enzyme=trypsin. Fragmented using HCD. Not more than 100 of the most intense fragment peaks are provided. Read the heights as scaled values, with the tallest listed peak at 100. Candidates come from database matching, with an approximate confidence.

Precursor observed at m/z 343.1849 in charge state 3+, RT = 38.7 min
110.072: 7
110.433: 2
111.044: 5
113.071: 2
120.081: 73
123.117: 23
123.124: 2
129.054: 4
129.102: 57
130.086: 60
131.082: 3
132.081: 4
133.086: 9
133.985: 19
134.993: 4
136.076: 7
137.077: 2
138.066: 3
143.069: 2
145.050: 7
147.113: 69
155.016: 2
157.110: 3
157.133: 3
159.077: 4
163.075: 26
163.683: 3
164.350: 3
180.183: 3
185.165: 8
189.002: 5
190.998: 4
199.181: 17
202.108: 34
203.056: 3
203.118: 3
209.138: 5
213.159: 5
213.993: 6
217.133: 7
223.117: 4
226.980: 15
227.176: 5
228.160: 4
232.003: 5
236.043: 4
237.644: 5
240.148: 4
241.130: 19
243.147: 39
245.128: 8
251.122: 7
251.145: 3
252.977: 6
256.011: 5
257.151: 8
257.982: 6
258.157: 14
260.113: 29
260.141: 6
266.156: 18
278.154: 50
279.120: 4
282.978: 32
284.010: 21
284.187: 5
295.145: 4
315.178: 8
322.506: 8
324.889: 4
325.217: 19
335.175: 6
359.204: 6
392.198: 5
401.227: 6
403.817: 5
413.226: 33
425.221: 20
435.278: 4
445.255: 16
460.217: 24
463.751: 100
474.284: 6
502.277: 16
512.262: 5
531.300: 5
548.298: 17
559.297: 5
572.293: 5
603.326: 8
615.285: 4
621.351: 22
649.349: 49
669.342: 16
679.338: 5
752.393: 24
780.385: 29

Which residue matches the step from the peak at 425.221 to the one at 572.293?
A gap of 147.072 fits phenylalanine (F), residue mass 147.068.

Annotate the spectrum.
{"y1+ +K": 147.113, "y2+ +M": 278.154, "y3+ +F": 425.221, "y4+ +F": 572.293, "y5+ +P": 669.342, "y5++": 335.175, "y6++ +R": 413.226, "y7++ +T": 463.751, "b3+ +TTR": 359.204, "b5+ +PF": 603.326, "y1-H2O+": 129.102, "y1-NH3+": 130.086, "y2-H2O+": 260.141, "int PFF": 392.198, "int RPF": 401.227, "int TRPF": 502.277, "int RPFF": 548.298, "imm. F": 120.081}

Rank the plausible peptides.
TTRPFFMK (prob. 0.99)

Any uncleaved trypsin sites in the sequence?
There are none.

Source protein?
Aromatase (CYP19A1, P11511), residues 143 to 150.

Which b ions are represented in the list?
b3 and b5.

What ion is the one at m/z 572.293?
The peak at m/z 572.293 comes from y4+, that is, the last 4 residues (FFMK), charge 1+.